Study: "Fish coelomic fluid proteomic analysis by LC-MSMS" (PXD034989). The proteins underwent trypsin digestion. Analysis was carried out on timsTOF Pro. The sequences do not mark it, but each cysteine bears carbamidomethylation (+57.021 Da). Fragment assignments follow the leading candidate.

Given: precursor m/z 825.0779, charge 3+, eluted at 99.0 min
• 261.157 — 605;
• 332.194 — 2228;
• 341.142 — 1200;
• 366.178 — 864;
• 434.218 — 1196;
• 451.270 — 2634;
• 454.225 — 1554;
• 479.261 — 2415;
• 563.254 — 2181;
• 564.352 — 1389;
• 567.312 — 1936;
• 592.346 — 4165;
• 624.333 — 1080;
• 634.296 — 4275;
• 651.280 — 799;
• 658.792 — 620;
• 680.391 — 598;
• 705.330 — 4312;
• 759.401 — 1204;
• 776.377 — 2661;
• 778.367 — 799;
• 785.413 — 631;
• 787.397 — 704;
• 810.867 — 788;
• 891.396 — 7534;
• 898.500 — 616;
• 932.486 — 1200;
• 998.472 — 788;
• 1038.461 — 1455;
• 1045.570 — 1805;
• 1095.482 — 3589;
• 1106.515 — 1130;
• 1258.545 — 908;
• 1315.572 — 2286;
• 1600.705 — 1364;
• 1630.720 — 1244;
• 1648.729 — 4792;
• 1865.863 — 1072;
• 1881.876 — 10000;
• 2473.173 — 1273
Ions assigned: y3 +QMR at 434.218 | y4 +E at 563.254 | y5 +A at 634.296 | y6 +A at 705.330 | y7 +A at 776.377 | y8 +D at 891.396 | y9 +F at 1038.461 | y10 +G at 1095.482 | y11 +Y at 1258.545 | y12 +G at 1315.572 | y18 at 1881.876 | b2 +IF at 261.157 | b3 +A at 332.194 | b4 +F at 479.261 | b5 +I at 592.346 | b9 at 932.486 | b10 +L at 1045.570 | a4 at 451.270 | a5 at 564.352 | internal-PGAD at 341.142 | internal-FAF at 366.178 | internal-PGADL at 454.225 | internal-PGADLI at 567.312
Likeliest peptide: IFAFIPGADLIGYGFDAAAEQMR [99%]
Formula: C115H169N27O32S; Theoretical neutral mass: 2472.2148 Da; Error: -1.2 ppm; Matched intensity: 76%; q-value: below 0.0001